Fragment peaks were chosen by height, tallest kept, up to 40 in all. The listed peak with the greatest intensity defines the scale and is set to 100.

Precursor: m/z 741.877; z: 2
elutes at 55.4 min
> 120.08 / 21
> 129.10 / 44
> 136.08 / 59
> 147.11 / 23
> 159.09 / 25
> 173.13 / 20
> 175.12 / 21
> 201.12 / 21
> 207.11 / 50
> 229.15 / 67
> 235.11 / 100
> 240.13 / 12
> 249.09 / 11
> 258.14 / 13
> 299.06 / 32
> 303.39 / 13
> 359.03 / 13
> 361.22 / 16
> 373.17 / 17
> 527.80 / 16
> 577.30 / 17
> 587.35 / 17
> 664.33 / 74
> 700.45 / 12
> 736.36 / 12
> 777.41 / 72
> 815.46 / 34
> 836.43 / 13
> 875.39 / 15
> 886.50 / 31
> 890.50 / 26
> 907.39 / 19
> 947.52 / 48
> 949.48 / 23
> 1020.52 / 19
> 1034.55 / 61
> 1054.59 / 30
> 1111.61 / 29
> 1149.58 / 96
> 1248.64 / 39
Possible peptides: {"YAVDSGLLSTDVSR": 0.99}
Modified residues: none
Chemical formula: C63H103N17O24
Monoisotopic mass: 1481.7362 Da
Share of listed intensity explained: 59%
Backbone bonds with an ion: 10 of 13
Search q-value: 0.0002
Protein: trans-L-3-hydroxyproline dehydratase (l3hypdh, A0A2B4SBP2)
Residues: 28-41
Taxon: Stylophora pistillata
Neutral mass: 1481.739 Da
Residues whose order the peaks leave open: Y1-A2, T10-D11, V12-S13
Fragment matches:
- 136.08: immonium Y
- 173.13: internal-LS-CO
- 175.12: y1
- 201.12: internal-LS
- 207.11: a2
- 235.11: b2
- 240.13: internal-SGL-H2O
- 258.14: internal-SGL
- 361.22: y3
- 373.17: internal-AVDS
- 577.30: y5
- 664.33: y6
- 777.41: y7
- 890.50: y8
- 947.52: y9
- 1034.55: y10
- 1149.58: y11
- 1248.64: y12

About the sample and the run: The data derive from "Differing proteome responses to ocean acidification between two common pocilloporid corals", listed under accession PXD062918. This sample is of Stylophora pistillata origin. Sample details: material: whole body tissue; treatment: seawater pCO2 ~480 ppm (control); time: 62 days; medium: seawater at 28 C; method: Q Exactive HF, label-free. Protein cleavage by trypsin. Ion dissociation was performed by HCD.